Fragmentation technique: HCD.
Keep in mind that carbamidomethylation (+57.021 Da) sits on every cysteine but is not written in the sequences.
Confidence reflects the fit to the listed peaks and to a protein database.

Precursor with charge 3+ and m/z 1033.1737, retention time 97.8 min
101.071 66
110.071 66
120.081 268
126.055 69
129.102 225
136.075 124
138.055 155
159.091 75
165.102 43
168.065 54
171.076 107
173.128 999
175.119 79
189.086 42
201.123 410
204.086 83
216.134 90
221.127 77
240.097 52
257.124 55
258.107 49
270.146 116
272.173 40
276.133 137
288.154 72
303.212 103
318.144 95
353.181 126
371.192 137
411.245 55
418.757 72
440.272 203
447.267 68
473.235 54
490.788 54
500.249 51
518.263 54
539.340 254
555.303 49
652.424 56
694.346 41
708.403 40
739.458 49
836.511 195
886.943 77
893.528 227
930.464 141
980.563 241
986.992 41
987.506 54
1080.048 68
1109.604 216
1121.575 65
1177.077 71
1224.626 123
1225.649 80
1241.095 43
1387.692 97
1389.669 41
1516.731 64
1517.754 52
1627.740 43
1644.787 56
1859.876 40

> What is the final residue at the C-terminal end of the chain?
Lysine, i.e. K.

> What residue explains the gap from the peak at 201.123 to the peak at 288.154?
Gap 87.031: serine (S), residue mass 87.032.

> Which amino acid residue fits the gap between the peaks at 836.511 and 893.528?
The match is glycine (G): gap 57.017, residue mass 57.021.

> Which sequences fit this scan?
SLSTFQQM(+15.99)WISKQEYDESGPSIVHRK (very high, 99%)

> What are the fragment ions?
y2 303.212, y3 440.272, y4 539.340, y5 652.424, y6 739.458, y7 836.511, y7++ 418.757, y8 893.528, y8++ 447.267, y9 980.563, y9++ 490.788, y10 1109.604, y10++ 555.303, y11 1224.626, y12 1387.692, y12++ 694.346, y13 1516.731, y14 1644.787, y15++ 886.943, y16++ 930.464, y17++ 986.992, y18++ 1080.048, b2 201.123, b3 288.154, y1-H2O 129.102, b3-H2O 270.146, b4-H2O 371.192, b5-H2O 518.263, a2 173.128, internal ST-H2O 171.076, internal ST 189.086, internal SK 216.134, internal QE-H2O 240.097, internal QQ 257.124, internal QE 258.107, internal FQ 276.133, internal SKQE 473.235, immonium Q 101.071, immonium H 110.071, immonium F 120.081, immonium Y 136.075, immonium W 159.091